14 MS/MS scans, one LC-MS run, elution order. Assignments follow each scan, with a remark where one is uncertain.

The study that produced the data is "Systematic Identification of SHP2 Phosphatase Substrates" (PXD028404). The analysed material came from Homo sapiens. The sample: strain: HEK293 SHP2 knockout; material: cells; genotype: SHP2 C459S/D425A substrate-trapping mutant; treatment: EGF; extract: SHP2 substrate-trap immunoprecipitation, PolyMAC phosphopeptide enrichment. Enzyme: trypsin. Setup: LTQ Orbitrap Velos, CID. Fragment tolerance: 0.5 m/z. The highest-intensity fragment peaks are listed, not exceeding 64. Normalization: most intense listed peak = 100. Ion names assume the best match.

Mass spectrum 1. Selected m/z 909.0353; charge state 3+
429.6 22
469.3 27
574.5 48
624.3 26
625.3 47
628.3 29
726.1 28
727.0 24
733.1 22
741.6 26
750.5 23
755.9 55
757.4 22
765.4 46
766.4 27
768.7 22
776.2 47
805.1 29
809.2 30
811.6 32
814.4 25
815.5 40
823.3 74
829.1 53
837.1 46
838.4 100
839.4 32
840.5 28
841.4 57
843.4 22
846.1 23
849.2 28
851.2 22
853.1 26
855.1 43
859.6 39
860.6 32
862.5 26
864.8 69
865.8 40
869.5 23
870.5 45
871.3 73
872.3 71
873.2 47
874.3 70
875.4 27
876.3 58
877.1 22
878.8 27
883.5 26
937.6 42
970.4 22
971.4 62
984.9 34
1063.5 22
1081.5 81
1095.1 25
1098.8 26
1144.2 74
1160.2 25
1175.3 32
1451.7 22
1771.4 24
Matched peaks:
574.5	y5
741.6	y6 +S[Phospho]
937.6	y8 +PV
469.3	y8^2
1081.5	y10 +GS
776.2	y15^2
765.4	b15^2
823.3	b16^2 +D
1063.5	y10-18
1098.8	y11-98
805.1	y16-98^2
846.1	b18-98^2
876.3	precursor-98^3
What it could be:
  ASS[Phospho]DGEGTM[Oxidation]SRPASVDGSPVS[Phospho]PSTNR (0.40)
  AS[Phospho]SDGEGTM[Oxidation]SRPASVDGSPVS[Phospho]PSTNR (0.35)
Positional isomers that this scan does not fully resolve.
Observed mass: 2724.084 Da

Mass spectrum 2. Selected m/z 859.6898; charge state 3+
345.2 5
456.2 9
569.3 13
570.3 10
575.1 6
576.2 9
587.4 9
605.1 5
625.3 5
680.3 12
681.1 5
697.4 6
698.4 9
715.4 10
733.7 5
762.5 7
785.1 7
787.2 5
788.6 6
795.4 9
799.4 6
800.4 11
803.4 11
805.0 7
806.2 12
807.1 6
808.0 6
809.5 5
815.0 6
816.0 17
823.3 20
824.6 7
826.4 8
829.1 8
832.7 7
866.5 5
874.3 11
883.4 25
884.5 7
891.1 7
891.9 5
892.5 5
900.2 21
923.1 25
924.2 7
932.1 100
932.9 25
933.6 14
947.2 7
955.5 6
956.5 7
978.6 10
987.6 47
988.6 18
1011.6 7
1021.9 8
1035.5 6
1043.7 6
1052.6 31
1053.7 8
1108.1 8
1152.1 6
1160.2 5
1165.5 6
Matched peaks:
795.4	y5
799.4	y12^2
932.1	y15^2 +PAP
1052.6	y17^2 +LQ
1160.2	y19^2 +SQ
806.2	y20^3 +P
587.4	b5
715.4	b6 +Q
762.5	b13^2
1165.5	y9-18
923.1	y15-18^2
456.2	b4-18
697.4	b6-18
866.5	b8-17
569.3	b5-18 or b10^2
883.4	b8 or y14^2
What it could be:
  C[+58.0055]PSQLQPAPREEETGTEEY[+79.9663]M[+15.9949]K (0.80)
Observed mass: 2576.048 Da

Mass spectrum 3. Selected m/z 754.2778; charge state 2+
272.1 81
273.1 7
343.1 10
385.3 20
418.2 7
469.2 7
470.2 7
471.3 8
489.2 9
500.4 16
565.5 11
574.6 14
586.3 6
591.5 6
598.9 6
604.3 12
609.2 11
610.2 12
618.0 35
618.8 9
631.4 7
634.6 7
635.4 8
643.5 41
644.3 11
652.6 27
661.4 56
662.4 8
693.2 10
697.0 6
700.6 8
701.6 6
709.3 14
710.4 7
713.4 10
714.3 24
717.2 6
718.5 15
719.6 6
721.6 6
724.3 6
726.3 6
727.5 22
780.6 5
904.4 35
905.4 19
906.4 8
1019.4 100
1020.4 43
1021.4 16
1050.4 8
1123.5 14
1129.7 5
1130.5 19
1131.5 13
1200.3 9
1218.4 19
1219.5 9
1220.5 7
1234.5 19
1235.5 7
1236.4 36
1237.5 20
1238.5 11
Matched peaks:
272.1	y2 +PR
385.3	y3 +I
500.4	y4 +D
904.4	y6 +C[+58.0055]Y[+79.9663]
1019.4	y7 +D
574.6	y8^2 +Q
1234.5	y9 +S
618.0	y9^2
661.4	y10^2 +S
697.0	y11^2 +A
489.2	b5
604.3	b6 +D
1123.5	b9 +C[+58.0055]Y[+79.9663]D
1236.4	b10 +I
726.3	y5-17
1130.5	y8-17
565.5	y8-18^2
343.1	b4-18
471.3	b5-18
586.3	b6-18
1218.4	b10-18
905.4	y6 13C
1020.4	y7 13C
1131.5	y8-17 13C
1219.5	b10-18 13C
1235.5	y9 13C
1237.5	b10 13C
What it could be:
  DASSQDC[+58.0055]Y[+79.9663]DIPR (0.90)
Observed mass: 1506.541 Da

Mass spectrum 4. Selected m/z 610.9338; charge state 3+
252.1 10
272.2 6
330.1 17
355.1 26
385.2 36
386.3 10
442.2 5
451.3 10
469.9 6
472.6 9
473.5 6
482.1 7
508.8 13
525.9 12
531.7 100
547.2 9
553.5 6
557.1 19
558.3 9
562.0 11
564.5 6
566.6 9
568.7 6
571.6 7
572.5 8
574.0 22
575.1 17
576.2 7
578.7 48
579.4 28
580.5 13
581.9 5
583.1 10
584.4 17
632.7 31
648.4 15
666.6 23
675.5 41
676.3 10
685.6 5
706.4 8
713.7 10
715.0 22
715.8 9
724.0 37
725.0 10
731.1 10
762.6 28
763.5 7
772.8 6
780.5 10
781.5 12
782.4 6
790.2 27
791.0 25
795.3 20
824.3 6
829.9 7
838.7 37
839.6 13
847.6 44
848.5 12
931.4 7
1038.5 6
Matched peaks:
272.2	y2 +PR
385.2	y3 +L
931.4	y7
675.5	y10^2 +FRD
790.2	y12^2 +TE
847.6	y13^2 +N
252.1	b2 +HN
482.1	b4 +TE
330.1	b8^3
724.0	b11^2 +TY[Phospho]D
780.5	b12^2 +L
715.0	b11-18^2
666.6	b10^2 or y10-18^2
386.3	y3 13C
What it could be:
  HNTEFRDSTY[Phospho]DLPR (0.95)
Modified residues: phosphorylation on Y10; Theoretical neutral mass: 1829.7734 Da; Error: +3.4 ppm; Share of listed intensity explained: 29%; Bonds covered: 7 of 13; Observed mass: 1829.780 Da; Residues the ladder does not order: T3-E4, F5-D7, T9-D11, P13-R14

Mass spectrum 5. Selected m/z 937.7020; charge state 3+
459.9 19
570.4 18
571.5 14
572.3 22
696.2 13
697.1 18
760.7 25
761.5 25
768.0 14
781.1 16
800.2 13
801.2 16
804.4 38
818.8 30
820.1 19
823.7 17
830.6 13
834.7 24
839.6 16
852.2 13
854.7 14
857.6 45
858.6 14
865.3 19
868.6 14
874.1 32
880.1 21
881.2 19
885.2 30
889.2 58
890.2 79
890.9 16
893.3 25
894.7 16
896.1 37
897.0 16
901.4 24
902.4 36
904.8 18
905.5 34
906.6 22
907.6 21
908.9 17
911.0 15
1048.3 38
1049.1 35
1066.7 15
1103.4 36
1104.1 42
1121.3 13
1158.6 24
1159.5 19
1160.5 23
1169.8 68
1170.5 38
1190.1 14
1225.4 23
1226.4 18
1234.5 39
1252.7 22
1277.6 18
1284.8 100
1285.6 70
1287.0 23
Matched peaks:
570.4	y4
804.4	y6 +PH
696.2	y11^2
760.7	y12^2 +E
834.7	y13^2 +M[Oxidation]
1048.3	y16^2 +Y[Phospho]AL
1169.8	y18^2 +DQ
1284.8	y20^2 +TE
890.2	b14^2
1121.3	b18^2
1190.1	b19^2 +H
What it could be:
  NETEDQY[Phospho]ALM[Oxidation]EDEDDLPHHEER (0.90)
Modified residues: phosphorylation on Y7 and oxidation on M10; Theoretical neutral mass: 2810.0651 Da; Error: +6.8 ppm; Share of listed intensity explained: 25%; Bonds covered: 10 of 21; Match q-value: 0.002; Observed mass: 2810.084 Da; Residues the ladder does not order: N1-E2, T3-E4, D5-Q6, Y7-L9, D12-D14, D15-L16, P17-H18, E20-R22

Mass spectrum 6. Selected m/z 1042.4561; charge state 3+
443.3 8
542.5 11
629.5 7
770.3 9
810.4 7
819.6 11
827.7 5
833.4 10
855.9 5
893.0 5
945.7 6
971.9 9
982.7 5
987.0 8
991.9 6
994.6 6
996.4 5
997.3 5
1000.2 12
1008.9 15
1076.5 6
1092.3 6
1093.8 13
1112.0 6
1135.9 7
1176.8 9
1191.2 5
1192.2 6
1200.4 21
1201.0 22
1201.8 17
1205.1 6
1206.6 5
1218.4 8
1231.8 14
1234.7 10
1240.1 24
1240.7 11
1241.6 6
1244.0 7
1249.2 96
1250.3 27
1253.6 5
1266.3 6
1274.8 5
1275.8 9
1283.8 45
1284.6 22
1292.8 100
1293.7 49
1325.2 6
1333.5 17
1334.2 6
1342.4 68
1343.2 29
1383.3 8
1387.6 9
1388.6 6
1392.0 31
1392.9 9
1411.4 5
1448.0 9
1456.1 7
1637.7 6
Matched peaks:
1387.6	y10
1000.2	y17^2
1200.4	y21^2
1249.2	y22^2 +P
833.4	y22^3
1292.8	y23^2 +S
1342.4	y24^2 +V
1392.0	y25^2 +V
1456.1	y26^2 +E
1008.9	y27^3 +L
443.3	b4
542.5	b5 +V
629.5	b6 +S
1637.7	b17
819.6	b17^2
1240.1	y22-18^2
810.4	b17-18^2
1333.5	y24-17^2 or y24-18^2
1388.6	y10 13C
What it could be:
  TLEVVSPSQSVTGSAGHTPY[Phospho]Y[Phospho]QSPTDEK (0.35)
  TLEVVSPSQSVTGSAGHTPYY[Phospho]QS[Phospho]PTDEK (0.15)
  TLEVVSPSQSVTGSAGHTPY[Phospho]YQS[Phospho]PTDEK (0.10)
  TLEVVSPSQSVTGSAGHT[Phospho]PYYQS[Phospho]PTDEK (0.10)
Positional isomers that this scan does not fully resolve.
Observed mass: 3124.346 Da

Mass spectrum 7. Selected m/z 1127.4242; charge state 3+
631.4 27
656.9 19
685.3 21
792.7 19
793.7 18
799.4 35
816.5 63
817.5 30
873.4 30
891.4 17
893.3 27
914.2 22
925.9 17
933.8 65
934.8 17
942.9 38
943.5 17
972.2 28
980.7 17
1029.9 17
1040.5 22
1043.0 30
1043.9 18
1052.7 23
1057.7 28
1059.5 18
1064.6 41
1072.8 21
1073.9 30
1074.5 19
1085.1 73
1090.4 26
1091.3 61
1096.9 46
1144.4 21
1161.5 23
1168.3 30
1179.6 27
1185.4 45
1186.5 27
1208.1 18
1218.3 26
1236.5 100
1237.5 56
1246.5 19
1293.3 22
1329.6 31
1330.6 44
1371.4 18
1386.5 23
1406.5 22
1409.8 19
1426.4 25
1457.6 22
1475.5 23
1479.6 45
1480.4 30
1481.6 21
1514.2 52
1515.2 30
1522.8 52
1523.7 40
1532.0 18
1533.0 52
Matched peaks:
1236.5	y10
1479.6	y11 +Y[Phospho]
631.4	b6
816.5	b9 +GGA
873.4	b10 +G
1057.7	b12 +PS
1185.4	b13 +Q
1329.6	b15 +GS
1457.6	b30^2
799.4	b9-17
1522.8	b32-98^2
817.5	b9 13C
1186.5	b13 13C
1237.5	y10 13C
1480.4	y11 13C
What it could be:
  FPSGNQGGAGPSQGSGGGTGGSVY[Phospho]T[Phospho]EDNDDDLYG (0.25)
  FPSGNQGGAGPSQGSGGGTGGSVY[Phospho]TEDNDDDLY[Phospho]G (0.15)
  FPSGNQGGAGPSQGSGGGTGGS[Phospho]VYTEDNDDDLY[Phospho]G (0.15)
  FPSGNQGGAGPSQGSGGGTGGS[Phospho]VYT[Phospho]EDNDDDLYG (0.05)
Positional isomers that this scan does not fully resolve.
Observed mass: 3379.251 Da

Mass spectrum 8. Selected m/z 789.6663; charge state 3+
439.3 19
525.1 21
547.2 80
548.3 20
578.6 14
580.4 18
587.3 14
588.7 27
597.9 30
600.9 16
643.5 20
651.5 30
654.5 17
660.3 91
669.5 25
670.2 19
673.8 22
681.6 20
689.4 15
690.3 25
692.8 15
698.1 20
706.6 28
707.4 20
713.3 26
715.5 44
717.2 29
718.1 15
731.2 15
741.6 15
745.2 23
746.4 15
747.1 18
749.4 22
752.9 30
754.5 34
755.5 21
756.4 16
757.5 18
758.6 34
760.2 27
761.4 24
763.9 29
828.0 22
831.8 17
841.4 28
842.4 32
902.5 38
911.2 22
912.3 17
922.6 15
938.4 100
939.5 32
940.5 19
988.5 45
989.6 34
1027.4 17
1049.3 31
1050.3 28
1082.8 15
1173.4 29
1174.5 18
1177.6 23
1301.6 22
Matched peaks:
547.2	y3 +Y[Phospho]ER
660.3	y4 +I
938.4	y6 +YD
597.9	y8^2 +QQ
690.3	y10^2 +GQ
763.9	y11^2 +F
828.0	y12^2 +Q
713.3	b6
841.4	b7 +Q
988.5	b8 +F
1173.4	b10 +GQ
587.3	b10^2
1301.6	b11 +Q
651.5	b11^2
715.5	b12^2 +Q
911.2	b15^2 +YDI
1027.4	b9-18
548.3	y3 13C
939.5	y6 13C
989.6	b8 13C
1174.5	b10 13C
What it could be:
  TVHDMEQFGQQQYDIY[Phospho]ER (0.85)
Modified residues: phosphorylation on Y16; Theoretical neutral mass: 2365.9675 Da; Error: +4.0 ppm; Share of listed intensity explained: 45%; Bonds covered: 8 of 17; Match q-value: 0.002; Observed mass: 2365.977 Da; Residues the ladder does not order: T1-E6, G9-Q10, Y13-D14, Y16-R18

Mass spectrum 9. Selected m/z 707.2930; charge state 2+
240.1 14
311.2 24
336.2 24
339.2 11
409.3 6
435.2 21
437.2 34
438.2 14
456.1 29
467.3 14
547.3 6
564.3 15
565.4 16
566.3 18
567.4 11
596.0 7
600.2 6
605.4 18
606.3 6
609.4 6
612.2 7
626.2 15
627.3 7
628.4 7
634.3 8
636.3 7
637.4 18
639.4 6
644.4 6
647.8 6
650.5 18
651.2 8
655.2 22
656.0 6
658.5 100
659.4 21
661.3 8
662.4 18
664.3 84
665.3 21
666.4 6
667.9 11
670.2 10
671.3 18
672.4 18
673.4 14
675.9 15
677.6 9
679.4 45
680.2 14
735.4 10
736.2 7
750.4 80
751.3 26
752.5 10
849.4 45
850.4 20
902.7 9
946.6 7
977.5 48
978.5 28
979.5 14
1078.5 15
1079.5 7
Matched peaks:
336.2	y2 +C[+58.0055]R
435.2	y3 +V
564.3	y4 +E
679.4	y5 +D
750.4	y6 +A
849.4	y7 +V
977.5	y8 +Q
437.2	b4
565.4	b5 +Q
664.3	b6 +V
735.4	b7 +A
1078.5	b10 +DEV
661.3	y5-18
662.4	y5-17
339.2	b4-98
467.3	b5-98
566.3	b6-98
637.4	b7-98
409.3	a4
636.3	a6
658.5	precursor-98^2
438.2	b4 13C
665.3	b6 13C
751.3	y6 13C
978.5	y8 13C
1079.5	b10 13C
What it could be:
  [+42.0106]-AS[+79.9663]GVQVADEVC[+58.0055]R (0.90)
Observed mass: 1412.571 Da

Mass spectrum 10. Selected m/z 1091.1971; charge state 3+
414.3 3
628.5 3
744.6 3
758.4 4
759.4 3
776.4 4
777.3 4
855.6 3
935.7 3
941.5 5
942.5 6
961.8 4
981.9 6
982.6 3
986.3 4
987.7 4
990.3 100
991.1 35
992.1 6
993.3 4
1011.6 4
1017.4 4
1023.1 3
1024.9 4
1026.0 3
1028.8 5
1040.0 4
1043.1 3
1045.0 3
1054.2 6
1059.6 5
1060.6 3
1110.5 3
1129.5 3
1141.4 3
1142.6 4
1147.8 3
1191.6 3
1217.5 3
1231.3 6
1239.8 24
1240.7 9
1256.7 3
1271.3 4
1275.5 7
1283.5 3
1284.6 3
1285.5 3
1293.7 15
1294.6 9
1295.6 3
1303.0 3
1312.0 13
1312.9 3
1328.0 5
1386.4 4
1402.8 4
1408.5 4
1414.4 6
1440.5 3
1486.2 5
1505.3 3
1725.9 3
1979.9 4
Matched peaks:
414.3	y4
628.5	y6 +TL
1217.5	y11
758.4	y14^2 +NPS
1725.9	y16 +PL
941.5	y17^2 +R
990.3	y18^2 +P
1147.8	y21^2 +VTD
1239.8	y23^2 +PS
1312.0	y25^2 +GS
1293.7	b14
1129.5	y10-17
776.4	b9-18
1275.5	b14-18
1294.6	b14 13C
What it could be:
  TSLGSGFGSPSVTDPRPLNPSAY[Phospho]SSTTLPAAR (0.75)
  TSLGSGFGSPSVTDPRPLNPSAYS[Phospho]STTLPAAR (0.05)
  TSLGSGFGSPSVTDPRPLNPSAYSS[Phospho]TTLPAAR (0.05)
Positional isomers that this scan does not fully resolve.
Observed mass: 3270.569 Da

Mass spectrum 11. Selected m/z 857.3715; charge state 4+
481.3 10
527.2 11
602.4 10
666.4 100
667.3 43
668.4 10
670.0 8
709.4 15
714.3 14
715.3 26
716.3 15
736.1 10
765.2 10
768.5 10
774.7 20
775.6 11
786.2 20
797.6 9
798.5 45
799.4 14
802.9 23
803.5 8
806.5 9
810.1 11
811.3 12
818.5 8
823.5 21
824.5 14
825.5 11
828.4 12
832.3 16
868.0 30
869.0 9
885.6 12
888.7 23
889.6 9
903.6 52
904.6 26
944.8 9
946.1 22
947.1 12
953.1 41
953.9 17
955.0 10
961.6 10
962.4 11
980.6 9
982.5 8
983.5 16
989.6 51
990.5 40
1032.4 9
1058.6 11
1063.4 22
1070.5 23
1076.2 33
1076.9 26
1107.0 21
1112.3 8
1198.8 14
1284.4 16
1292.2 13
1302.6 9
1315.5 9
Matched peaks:
715.3	y5
1032.4	y8 +ADM
888.7	y15^2
946.1	y16^2 +D
989.6	y17^2 +S
1076.2	y29^3
798.5	b9
885.6	b10 +S
1302.6	b13 +SY[Phospho]S
983.5	b19^2
1112.3	b21^2 +TR
828.4	y6-18
1284.4	b13-18
709.4	b8-18 or y18^3
716.3	y5 13C
799.4	b9 13C
What it could be:
  LSPPSSSAASSY[Phospho]SFSDLNSTRGDADMY[Phospho]DLPK (0.30)
  LSPPSSSAASS[Phospho]YSFSDLNSTRGDADMY[Phospho]DLPK (0.25)
  LS[Phospho]PPSSSAASSYSFSDLNSTRGDADMY[Phospho]DLPK (0.10)
  LSPPSSSAAS[Phospho]SYSFSDLNSTRGDADMY[Phospho]DLPK (0.05)
Positional isomers that this scan does not fully resolve.
Observed mass: 3425.457 Da

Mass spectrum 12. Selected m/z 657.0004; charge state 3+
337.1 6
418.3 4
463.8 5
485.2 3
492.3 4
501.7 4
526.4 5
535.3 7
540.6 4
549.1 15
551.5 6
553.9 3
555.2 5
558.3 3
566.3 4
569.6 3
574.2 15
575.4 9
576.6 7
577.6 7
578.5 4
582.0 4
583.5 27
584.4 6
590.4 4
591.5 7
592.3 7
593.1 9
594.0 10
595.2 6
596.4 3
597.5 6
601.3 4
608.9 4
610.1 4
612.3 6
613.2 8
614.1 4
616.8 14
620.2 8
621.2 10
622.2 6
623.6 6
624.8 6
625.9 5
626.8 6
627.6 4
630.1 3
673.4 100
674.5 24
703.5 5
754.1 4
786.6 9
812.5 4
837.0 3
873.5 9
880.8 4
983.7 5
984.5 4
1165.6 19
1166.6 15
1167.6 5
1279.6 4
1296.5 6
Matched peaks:
418.3	y4
673.4	y7 +PSA
786.6	y8 +I
873.5	y9 +S
812.5	b6
983.7	b8 +NG
549.1	b9^2 +L
1165.6	b10-18
583.5	b10-18^2
674.5	y7 13C
984.5	b8 13C
1166.6	b10-18 13C
What it could be:
  LVY[Phospho]ENINGLSIPSASGVR (0.90)
Modified residues: phosphorylation on Y3; Theoretical neutral mass: 1967.9718 Da; Error: +3.9 ppm; Share of listed intensity explained: 44%; Bonds covered: 6 of 17; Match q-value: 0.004; Observed mass: 1967.979 Da; Residues the ladder does not order: L1-I6, N7-G8, P12-A14, S15-R18

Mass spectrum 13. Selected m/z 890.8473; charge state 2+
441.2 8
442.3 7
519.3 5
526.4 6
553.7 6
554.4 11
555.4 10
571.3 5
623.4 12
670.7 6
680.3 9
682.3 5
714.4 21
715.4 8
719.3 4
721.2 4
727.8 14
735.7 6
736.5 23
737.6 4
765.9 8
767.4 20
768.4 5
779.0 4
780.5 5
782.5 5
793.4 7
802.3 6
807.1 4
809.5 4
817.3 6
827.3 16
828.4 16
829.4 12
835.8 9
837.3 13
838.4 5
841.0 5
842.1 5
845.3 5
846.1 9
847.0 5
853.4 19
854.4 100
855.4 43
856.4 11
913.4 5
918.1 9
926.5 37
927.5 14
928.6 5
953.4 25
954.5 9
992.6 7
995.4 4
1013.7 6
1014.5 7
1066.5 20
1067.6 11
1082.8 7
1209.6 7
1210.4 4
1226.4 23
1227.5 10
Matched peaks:
519.3	y3 +EY[+79.9663]K
680.3	y4 +C[+58.0055]
767.4	y5 +S
854.4	y6 +S
953.4	y7 +V
1066.5	y8 +L
1227.5	y9 +C[+58.0055]
441.2	b4
554.4	b5 +L
715.4	b6 +C[+58.0055]
828.4	b7 +L
1014.5	b9 +VS
837.3	y6-17
1209.6	y9-18
526.4	a5
768.4	y5 13C
838.4	y6-17 13C
855.4	y6 13C
954.5	y7 13C
1067.6	y8 13C
What it could be:
  [-17.0265]-QDVDLC[+58.0055]LVSSC[+58.0055]EY[+79.9663]K (0.90)
Observed mass: 1779.680 Da

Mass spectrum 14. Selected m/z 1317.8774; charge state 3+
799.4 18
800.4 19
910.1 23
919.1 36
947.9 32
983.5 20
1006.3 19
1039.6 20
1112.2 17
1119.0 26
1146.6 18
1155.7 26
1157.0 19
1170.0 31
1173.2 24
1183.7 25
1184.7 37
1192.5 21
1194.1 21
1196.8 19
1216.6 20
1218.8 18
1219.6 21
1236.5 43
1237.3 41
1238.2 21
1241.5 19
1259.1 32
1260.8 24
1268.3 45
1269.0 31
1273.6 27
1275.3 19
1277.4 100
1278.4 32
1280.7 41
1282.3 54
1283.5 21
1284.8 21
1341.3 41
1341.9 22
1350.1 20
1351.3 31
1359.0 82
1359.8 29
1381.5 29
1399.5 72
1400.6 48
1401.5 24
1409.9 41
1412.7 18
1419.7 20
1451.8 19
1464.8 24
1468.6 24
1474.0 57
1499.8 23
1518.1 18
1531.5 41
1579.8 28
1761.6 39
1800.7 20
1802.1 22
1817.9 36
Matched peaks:
1006.3	y8
1236.5	y10 +TE
1399.5	y11 +Y
1800.7	y16
1802.1	y36^2
799.4	b7
983.5	b9 +PS
919.1	b19^2
947.9	b20^2 +G
1155.7	b26^2
1277.4	b29^2 +GSV
1359.0	b30^2 +Y
1474.0	b32^2 +TE
1531.5	b33^2 +D
1381.5	y11-18
1146.6	b26-18^2
1218.8	b28-18^2
1268.3	b29-18^2
1464.8	b32-18^2
1400.6	y11 13C
What it could be:
  GFGSFRFPSGNQGGAGPSQGSGGGTGGSVYTEDNDDDLY[Phospho]G (0.85)
Modified residues: phosphorylation on Y39; Theoretical neutral mass: 3950.5929 Da; Error: +4.4 ppm; Share of listed intensity explained: 40%; Bonds covered: 11 of 39; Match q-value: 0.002; Observed mass: 3950.610 Da; Residues the ladder does not order: G1-S4, F5-F7, P8-S9, G10-Q19, S21-G24, T25-G26, G27-V29, T31-E32, N34-G40